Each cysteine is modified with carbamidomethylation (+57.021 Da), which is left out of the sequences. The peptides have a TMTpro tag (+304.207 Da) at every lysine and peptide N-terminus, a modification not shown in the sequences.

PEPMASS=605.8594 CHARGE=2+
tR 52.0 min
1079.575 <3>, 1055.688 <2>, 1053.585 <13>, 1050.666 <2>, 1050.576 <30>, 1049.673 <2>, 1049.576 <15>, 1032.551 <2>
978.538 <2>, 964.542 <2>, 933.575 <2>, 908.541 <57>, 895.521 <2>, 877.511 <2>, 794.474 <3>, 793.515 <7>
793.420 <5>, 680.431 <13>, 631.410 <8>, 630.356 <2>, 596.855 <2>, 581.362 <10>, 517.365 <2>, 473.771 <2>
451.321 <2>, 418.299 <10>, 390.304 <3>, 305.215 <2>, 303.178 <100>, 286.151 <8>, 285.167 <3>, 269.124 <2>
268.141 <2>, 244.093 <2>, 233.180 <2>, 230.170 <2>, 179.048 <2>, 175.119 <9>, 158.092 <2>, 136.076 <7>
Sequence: LYVLDQR
Reliability: very strong, 99%
Could also be: none found
Modifications: only the fixed ones
Chemical formula: C49[13C]7H92N12[15N]2O15
Precursor error: +0.0 ppm
Intensity explained: 70%
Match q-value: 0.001
Protein: Protein OSCP1 (Oscp1, Q8BHW2)
Protein positions: 18-24
Taxon: Mus musculus
Measured neutral mass: 1209.704 Da
Order not shown by the fragments: none
Peak labels: 136.076 (imm(Y)) | 158.092 (y1-NH3) | 175.119 (y1) | 244.093 (int DQ) | 285.167 (y2-H2O) | 286.151 (y2-NH3) | 303.178 (y2) | 305.215 (intact tag) | 390.304 (a1) | 418.299 (b1) | 581.362 (b2) | 596.855 (precursor-H2O++) | 630.356 (y5) | 680.431 (b3) | 793.420 (y6) | 793.515 (b4) | 908.541 (b5)

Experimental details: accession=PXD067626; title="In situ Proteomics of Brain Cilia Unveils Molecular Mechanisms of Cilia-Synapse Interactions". Sample from Mus musculus. Streptavidin bead enrichment of biotinylated proteins, on-bead trypsin digestion, TMTpro labelling, pooling, high-pH reversed-phase fractionation (6 or 12 fractions); nanoLC on Accucore C18 with FAIMS on Orbitrap Exploris 480 or Ascend, HCD MS2. Sample details: extract: streptavidin-enriched biotinylated proteins; fraction: fraction 6. Digestion: trypsin. Ion dissociation was performed by HCD.